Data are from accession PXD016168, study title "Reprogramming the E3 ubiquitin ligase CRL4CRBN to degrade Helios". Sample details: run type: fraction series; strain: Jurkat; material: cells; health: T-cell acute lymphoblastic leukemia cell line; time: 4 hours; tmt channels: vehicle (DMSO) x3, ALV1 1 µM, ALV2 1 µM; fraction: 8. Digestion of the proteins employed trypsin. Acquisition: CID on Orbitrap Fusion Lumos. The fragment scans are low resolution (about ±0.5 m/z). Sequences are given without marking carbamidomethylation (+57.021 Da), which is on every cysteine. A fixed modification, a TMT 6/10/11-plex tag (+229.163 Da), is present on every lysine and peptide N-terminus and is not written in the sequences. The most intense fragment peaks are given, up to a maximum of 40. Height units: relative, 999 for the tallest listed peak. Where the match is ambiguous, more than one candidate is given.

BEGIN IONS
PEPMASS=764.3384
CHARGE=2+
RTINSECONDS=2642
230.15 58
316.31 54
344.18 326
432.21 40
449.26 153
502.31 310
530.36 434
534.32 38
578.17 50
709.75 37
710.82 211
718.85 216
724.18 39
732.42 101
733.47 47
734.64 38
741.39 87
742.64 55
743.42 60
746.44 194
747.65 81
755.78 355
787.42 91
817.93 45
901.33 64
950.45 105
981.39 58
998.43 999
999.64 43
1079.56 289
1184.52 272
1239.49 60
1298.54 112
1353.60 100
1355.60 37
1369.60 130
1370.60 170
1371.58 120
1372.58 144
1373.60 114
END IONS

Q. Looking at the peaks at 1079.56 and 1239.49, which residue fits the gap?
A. Measured gap 159.93 versus residue mass 160.03: a match to cysteine (C) with carbamidomethylation.

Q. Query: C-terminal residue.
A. Arginine, symbol R.

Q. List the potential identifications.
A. NWPCYECNR - 0.99

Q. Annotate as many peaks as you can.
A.
m/z 449.26: y3
m/z 578.17: y4
m/z 741.39: y5
m/z 901.33: y6
m/z 998.43: y7
m/z 1184.52: y8
m/z 344.18: b1
m/z 530.36: b2
m/z 787.42: b4
m/z 950.45: b5
m/z 1079.56: b6
m/z 1239.49: b7
m/z 1353.60: b8
m/z 432.21: y3-17
m/z 724.18: y5-17
m/z 981.39: y7-17
m/z 316.31: a1
m/z 502.31: a2
m/z 755.78: p-18^2

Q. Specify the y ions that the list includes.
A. y3, y4, y5, y6, y7 and y8.

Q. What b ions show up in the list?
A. b1, b2, b4, b5, b6, b7 and b8.

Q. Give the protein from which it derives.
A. PR domain zinc finger protein 10 (PRDM10, Q9NQV6), residues 354 to 362.